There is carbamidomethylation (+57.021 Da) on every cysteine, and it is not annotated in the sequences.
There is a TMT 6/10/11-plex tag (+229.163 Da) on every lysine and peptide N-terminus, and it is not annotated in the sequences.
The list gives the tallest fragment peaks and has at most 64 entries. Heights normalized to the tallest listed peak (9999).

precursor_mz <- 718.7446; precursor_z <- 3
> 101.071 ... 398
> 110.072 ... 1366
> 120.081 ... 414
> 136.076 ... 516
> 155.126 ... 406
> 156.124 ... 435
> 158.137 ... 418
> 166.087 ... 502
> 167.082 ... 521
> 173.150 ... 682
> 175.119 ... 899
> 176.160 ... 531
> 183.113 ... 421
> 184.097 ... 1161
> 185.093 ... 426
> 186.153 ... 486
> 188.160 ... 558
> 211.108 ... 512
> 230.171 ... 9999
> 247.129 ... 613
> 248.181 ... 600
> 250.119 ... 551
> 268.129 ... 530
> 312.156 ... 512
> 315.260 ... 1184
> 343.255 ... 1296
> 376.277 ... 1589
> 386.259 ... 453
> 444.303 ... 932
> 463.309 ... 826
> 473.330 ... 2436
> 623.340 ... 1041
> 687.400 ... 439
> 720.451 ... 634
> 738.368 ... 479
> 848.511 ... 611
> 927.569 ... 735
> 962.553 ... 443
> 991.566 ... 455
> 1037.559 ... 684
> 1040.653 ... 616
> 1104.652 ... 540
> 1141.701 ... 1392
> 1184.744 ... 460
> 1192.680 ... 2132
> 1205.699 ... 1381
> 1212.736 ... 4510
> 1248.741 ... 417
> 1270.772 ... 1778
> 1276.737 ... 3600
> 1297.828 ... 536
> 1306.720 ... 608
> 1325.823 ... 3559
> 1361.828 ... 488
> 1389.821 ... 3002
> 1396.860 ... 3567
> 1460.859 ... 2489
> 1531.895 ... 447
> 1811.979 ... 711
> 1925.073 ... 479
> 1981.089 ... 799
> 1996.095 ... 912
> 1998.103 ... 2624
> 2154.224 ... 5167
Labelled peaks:
y1 376.277
y2 463.309
y3 623.340
y4 738.368
y6 1192.680
y7 1306.720
y11 1811.979
b1 343.255
b2 444.303
b4 720.451
b5 848.511
b6 962.553
b9 1531.895
a1 315.260
precursor 2154.224
imm Q 101.071
imm Y 136.076
whole tag 230.171
Assignment: ITYLQNPKDCSK, probability 0.99
Precursor error: -0.2 ppm
Explained intensity: 36%
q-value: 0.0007
Source protein: Alpha-(1,6)-fucosyltransferase (FUT8, Q9BYC5)
Location: 195-206
Species: Homo sapiens
Observed mass: 2153.212 Da
Residues whose order the peaks leave open: Y3-L4, P7-K8

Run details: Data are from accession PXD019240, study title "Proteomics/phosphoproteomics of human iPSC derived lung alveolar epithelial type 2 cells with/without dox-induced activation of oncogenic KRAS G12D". Source species: Homo sapiens. Experimental condition: strain: iPSC line with NKX2-1 GFP and SFTPC tdTomato reporters; material: iPSC-derived alveolar epithelial type 2 cells; genotype: doxycycline-inducible KRAS G12D in AAVS1; extract: whole proteome; tmt mix: doxycycline vs vehicle. The sample was digested using trypsin. The instrument was Q Exactive HF-X. Where isotope peaks gave a fragment's charge, it was converted to its singly charged m/z.